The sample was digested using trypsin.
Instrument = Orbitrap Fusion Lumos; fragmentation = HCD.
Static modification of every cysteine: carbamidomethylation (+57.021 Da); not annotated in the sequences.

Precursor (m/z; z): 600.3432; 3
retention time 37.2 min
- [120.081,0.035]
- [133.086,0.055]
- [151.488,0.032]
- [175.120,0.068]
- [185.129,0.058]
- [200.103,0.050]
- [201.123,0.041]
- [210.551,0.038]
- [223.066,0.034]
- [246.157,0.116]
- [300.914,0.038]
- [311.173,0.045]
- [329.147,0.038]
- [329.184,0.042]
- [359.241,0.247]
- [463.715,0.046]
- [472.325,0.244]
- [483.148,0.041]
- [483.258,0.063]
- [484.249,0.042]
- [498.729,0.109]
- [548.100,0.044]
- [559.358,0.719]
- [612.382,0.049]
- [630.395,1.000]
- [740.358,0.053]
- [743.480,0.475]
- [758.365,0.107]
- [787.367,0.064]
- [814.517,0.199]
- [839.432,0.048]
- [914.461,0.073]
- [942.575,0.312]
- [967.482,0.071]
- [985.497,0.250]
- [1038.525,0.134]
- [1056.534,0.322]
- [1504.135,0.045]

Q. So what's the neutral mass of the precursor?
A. Result 1798.008 Da; calc: (m/z − 1.00728) × 3.

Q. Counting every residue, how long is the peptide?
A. Length: 19 residues.

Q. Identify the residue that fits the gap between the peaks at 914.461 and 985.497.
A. Gap 71.036: alanine (A), residue mass 71.037.

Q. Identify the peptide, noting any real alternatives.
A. AGSLTAQEVGAALASLLAR
Certainty: near certain, 99%

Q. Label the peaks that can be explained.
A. y_1 (175.12); int(AL) (185.13); int(AQ) (200.10); int(SL) (201.12); y_2 (246.16); b_4-H2O (311.17); int(AQE) (329.15); b_4 (329.18); y_3 (359.24); y_4 (472.33); b_6-H2O (483.26); y_5 (559.36); y_6-H2O (612.38); y_6 (630.40); b_8-H2O (740.36); y_7 (743.48); b_8 (758.37); y_8 (814.52); b_9-H2O (839.43); b_10 (914.46); y_10 (942.58); b_11-H2O (967.48); b_11 (985.50); b_12-H2O (1038.53); b_12 (1056.53)

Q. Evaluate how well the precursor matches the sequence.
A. The expected m/z is 600.3389, making the error +7.2 ppm.

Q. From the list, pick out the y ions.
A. y1, y2, y3, y4, y5, y6, y7, y8 and y10.